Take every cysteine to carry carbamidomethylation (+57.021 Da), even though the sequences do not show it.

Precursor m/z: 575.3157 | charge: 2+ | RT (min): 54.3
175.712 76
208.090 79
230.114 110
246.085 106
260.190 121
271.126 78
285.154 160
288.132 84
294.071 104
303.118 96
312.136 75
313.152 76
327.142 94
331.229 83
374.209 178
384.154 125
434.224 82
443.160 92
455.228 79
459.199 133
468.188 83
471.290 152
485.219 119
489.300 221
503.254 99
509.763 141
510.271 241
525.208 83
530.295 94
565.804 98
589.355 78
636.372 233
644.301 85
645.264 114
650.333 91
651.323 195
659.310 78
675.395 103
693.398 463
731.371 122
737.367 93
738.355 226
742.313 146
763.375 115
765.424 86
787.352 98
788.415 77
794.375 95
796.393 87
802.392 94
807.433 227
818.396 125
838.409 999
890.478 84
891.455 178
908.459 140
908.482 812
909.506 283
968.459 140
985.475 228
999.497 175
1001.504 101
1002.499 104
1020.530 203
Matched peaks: 331.229 is y3; 489.300 is y5; 636.372 is y6; 693.398 is y7; 807.433 is y8; 908.482 is y9; 471.290 is y5-H2O; 675.395 is y7-H2O; 890.478 is y9-H2O; 891.455 is y9-NH3; 509.763 is y10-H2O++; 510.271 is y10-NH3++; 644.301 is b6-NH3; 230.114 is internal GTA
Peptide: IQTNGFGTALK - 0.99
Mods: none
Chemical formula: C51H84N14O16
Precursor mass error: -1.8 ppm
Intensity explained: 32%
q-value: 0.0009
Protein match: ERO1-like protein 2 (ero12, Q9Y7P1)
Species: Schizosaccharomyces pombe
Neutral mass: 1148.617 Da
Order not fixed by the main ion series: I1-Q2, G7-T8, A9-K11

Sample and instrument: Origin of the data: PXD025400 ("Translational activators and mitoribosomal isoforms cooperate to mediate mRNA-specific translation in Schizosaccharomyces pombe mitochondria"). The sample derives from Schizosaccharomyces pombe 927. The study identifies translational activators (Cbp7, Cbp8) and partners controlling Cytb and Cox1 synthesis in fission yeast mitochondria. cMyc-tagged Cbp7, Mrh5 and Ppr4 were immunoprecipitated from mitochondrial extracts, with an untagged wild type as control, and co-purifying proteins were identified by LC-MS/MS. Sample conditions: material: mitochondria; extract: anti-cMyc immunoprecipitate. Protein cleavage by trypsin. The mass spectrometer was timsTOF Pro.